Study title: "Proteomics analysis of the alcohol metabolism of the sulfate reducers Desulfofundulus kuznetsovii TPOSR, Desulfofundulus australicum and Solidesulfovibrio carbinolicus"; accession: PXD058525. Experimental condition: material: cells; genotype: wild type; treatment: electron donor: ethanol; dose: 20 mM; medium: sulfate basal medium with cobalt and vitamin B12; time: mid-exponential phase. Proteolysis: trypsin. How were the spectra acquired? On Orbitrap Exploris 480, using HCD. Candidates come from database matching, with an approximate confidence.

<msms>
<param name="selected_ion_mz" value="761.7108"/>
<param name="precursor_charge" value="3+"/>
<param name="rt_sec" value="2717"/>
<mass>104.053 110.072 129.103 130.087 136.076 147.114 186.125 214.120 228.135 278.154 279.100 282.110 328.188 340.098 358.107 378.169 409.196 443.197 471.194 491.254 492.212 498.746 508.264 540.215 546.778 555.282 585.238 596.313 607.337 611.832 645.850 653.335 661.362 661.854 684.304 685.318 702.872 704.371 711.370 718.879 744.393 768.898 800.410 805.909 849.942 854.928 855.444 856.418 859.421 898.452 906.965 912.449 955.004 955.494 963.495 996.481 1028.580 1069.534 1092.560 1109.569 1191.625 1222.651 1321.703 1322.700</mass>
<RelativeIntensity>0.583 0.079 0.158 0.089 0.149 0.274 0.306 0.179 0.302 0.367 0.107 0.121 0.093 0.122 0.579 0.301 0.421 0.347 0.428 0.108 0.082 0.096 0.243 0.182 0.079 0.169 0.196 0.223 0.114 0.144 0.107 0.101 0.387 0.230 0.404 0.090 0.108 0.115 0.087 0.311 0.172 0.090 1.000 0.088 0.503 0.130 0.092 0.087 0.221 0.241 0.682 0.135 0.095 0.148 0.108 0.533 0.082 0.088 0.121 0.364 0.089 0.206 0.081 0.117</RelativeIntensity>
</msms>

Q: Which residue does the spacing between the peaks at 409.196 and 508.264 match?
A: Subtraction gives 99.068, which matches the residue mass of valine (V) (99.068).

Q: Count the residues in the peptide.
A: Residue count: 19.

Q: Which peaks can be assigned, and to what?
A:
y1 147.114
y2 278.154
y3 409.196
y4 508.264
y5 607.337
y6 744.393
y7 859.421
y8 996.481
y8 2+ 498.746
y9 1109.569
y9 2+ 555.282
y10 1222.651
y10 2+ 611.832
y11 2+ 661.362
y12 2+ 718.879
y13 2+ 800.410
y14 2+ 849.942
y15 2+ 906.965
b3 358.107
b4 471.194
b5 585.238
b6 684.304
y1-H2O 129.103
y1-NH3 130.087
y9-NH3 2+ 546.778
y15-NH3 2+ 898.452
y16-NH3 2+ 955.004
b3-H2O 340.098
a4 443.197
int NV-CO 186.125
int NV 214.120
int LN 228.135
int YD 279.100
int DVL 328.188
int VYD 378.169
int YDVL 491.254
int NVYD 492.212
immonium M 104.053
immonium H 110.072
immonium Y 136.076

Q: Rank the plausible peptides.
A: (-17.03)-QDMLNVYDVLLHDHVVMMK
Est. probability: 0.99

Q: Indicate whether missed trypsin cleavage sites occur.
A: No.

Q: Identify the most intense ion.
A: m/z 800.410 represents y13 2+, namely the last 13 residues (YDVLLHDHVVMMK), charge 2+.

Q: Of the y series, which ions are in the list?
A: y1, y2, y3, y4, y5, y6, y7, y8, y9, y10, y11, y12, y13, y14 and y15.